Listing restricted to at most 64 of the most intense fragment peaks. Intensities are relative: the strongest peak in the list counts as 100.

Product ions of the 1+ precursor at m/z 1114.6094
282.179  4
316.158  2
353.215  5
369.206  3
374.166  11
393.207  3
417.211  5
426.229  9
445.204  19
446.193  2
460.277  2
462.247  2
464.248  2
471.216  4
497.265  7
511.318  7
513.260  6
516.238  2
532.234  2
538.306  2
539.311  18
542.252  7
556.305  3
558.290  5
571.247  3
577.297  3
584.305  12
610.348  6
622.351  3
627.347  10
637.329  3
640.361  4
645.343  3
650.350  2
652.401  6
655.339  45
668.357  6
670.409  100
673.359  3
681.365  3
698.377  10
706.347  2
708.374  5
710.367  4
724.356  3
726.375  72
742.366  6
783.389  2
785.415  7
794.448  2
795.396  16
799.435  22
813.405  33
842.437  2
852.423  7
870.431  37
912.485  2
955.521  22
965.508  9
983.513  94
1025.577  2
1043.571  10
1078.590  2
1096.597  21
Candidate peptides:
  APFEPLASGIL: 99%
Modified residues: none
Matched intensity: 85%
Species: Homo sapiens
Observed mass: 1113.602 Da
Fragment assignments:
282.179  4 "int. PLA"
316.158  2 "b3"
353.215  5 "?"
369.206  3 "int. PLAS"
374.166  11 "int. PFE"
393.207  3 "?"
417.211  5 "a4"
426.229  9 "int. PLASG"
445.204  19 "b4"
446.193  2 "?"
460.277  2 "y5"
462.247  2 "?"
464.248  2 "?"
471.216  4 "int. PFEP"
497.265  7 "?"
511.318  7 "?"
513.260  6 "?"
516.238  2 "?"
532.234  2 "?"
538.306  2 "?"
539.311  18 "int. PLASGI"
542.252  7 "b5"
556.305  3 "?"
558.290  5 "?"
571.247  3 "?"
577.297  3 "?"
584.305  12 "int. PFEPL"
610.348  6 "?"
622.351  3 "?"
627.347  10 "a6"
637.329  3 "b6-H2O"
640.361  4 "?"
645.343  3 "?"
650.350  2 "?"
652.401  6 "y7-H2O"
655.339  45 "b6"
668.357  6 "?"
670.409  100 "y7"
673.359  3 "?"
681.365  3 "?"
698.377  10 "a7"
706.347  2 "?"
708.374  5 "b7-H2O"
710.367  4 "?"
724.356  3 "?"
726.375  72 "b7"
742.366  6 "?"
783.389  2 "?"
785.415  7 "a8"
794.448  2 "?"
795.396  16 "b8-H2O"
799.435  22 "y8"
813.405  33 "b8"
842.437  2 "a9"
852.423  7 "b9-H2O"
870.431  37 "b9"
912.485  2 "?"
955.521  22 "a10"
965.508  9 "b10-H2O"
983.513  94 "b10"
1025.577  2 "y10-H2O"
1043.571  10 "y10"
1078.590  2 "?"
1096.597  21 "p-H2O"

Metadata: organism=Homo sapiens. The study maps the HLA class I immunopeptidome of mesothelioma to find candidate vaccine antigens such as cancer-testis antigens, endogenous retrovirus peptides and modified peptides. This deposit holds four pleural effusion cell samples, one per patient with epithelioid mesothelioma, each analysed once; there is no control group. The peptides went into the measurement without being digested by a protease. MS instrument: Bruker Daltonics timsTOF series.